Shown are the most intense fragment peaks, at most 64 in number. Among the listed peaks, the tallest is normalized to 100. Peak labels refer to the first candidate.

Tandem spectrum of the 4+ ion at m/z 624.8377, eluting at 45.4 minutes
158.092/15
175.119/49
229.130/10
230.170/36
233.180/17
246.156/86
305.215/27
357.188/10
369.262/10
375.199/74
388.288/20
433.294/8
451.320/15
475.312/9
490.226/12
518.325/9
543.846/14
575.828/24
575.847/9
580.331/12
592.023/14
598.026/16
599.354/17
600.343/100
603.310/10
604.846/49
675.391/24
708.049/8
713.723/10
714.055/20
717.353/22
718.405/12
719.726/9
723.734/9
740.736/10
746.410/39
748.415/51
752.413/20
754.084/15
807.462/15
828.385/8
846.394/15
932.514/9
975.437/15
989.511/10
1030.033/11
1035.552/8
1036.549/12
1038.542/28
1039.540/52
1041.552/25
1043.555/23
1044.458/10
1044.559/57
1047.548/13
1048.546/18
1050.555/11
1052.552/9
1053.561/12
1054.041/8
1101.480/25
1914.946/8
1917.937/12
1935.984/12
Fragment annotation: 175.12 y1, 246.16 y2, 375.20 y3, 490.23 y4, 603.31 y5, 717.35 y6, 846.39 y7, 975.44 y8, 369.26 b1++, 433.29 b2++, 708.05 b10+++, 158.09 y1-NH3, 229.13 y2-NH3, 357.19 y3-H2O, 828.39 y7-H2O, 1044.46 y9-H3PO4, 1101.48 y10-H3PO4, 600.34 precursor-H3PO4++++, 305.22 intact tag
ID: [TMTpro]-K[TMTpro]QK[TMTpro]GS[Phospho]EENLDEAR
P(correct): 0.99
PTMs: a TMTpro tag on the N-terminus, a TMTpro tag on K1, a TMTpro tag on K3 and phosphorylation on S5
Theoretical neutral mass: 2495.3203 Da
Error: +0.6 ppm
Explained intensity: 38%
Protein: Alpha-adducin (ADD1, P35611)
Protein positions: 582-594
Organism: Homo sapiens
Neutral mass: 2495.322 Da
Residues the ladder does not order: K3-S5

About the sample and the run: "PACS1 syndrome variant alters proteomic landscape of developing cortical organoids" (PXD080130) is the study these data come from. Derived from Homo sapiens. Digested with trypsin. How were the spectra acquired? On Orbitrap Fusion Lumos, using HCD.